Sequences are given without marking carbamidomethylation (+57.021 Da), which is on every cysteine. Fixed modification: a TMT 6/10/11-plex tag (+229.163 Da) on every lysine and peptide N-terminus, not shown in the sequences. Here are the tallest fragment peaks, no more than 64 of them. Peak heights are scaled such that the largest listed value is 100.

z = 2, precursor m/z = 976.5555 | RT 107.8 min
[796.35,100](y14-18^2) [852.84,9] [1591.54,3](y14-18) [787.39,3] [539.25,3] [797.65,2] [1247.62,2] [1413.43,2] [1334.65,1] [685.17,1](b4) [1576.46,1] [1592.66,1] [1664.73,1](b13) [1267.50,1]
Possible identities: {"LLNDSVLFLAAYDLR": "tentative"}
Neutral mass: 1951.096 Da

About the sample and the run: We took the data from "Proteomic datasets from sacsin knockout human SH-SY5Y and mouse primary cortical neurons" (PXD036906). Origin (species): Mus musculus. enzyme=trypsin. Fragmentation | CID. Fragments were measured at unit resolution, so match them within 0.5 m/z.